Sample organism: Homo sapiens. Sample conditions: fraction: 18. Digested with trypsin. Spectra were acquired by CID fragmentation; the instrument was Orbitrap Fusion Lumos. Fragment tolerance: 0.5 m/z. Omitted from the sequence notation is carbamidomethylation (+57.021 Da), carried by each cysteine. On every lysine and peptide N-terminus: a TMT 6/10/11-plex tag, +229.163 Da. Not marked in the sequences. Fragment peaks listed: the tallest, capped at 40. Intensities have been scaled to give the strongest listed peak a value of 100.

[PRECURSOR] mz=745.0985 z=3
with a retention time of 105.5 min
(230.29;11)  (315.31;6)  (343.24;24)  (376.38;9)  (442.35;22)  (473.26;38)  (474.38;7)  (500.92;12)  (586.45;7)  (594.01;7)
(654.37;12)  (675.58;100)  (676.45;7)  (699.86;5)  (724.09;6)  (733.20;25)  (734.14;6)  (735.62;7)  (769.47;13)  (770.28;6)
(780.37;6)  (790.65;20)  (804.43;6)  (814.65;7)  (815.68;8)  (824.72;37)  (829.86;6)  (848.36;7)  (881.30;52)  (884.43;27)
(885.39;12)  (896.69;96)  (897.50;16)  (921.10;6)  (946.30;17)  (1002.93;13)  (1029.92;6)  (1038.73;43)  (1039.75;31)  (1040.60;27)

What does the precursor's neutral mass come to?
2232.274 Da [(m/z − 1.00728) × 3].

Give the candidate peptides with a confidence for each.
LVPDDDYWGKIPK (prob. 99%)

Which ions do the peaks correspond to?
315.31 a1, 343.24 b1, 376.38 y1, 442.35 b2, 473.26 y2, 474.38 y2+i, 500.92 y5(2+), 586.45 y3, 594.01 y6(2+), 654.37 b4, 675.58 y7(2+), 724.09 y8-H2O(2+), 733.20 y8(2+), 769.47 b5, 770.28 b5+i, 790.65 y9(2+), 815.68 b10-H2O(2+), 824.72 b10(2+), 881.30 b11(2+), 884.43 b6, 885.39 b6+i, 896.69 y11(2+), 946.30 y12(2+)

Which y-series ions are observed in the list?
y1, y2, y3, y5, y6, y7, y8, y9, y11 and y12.

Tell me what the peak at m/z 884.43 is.
m/z 884.43 is due to b6, that is, the first 6 residues (LVPDDD), charge 1+.

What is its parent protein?
Supervillin (SVIL, O95425), residues 1573 to 1585.

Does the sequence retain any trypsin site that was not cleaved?
The number of missed sites is 1: after K10.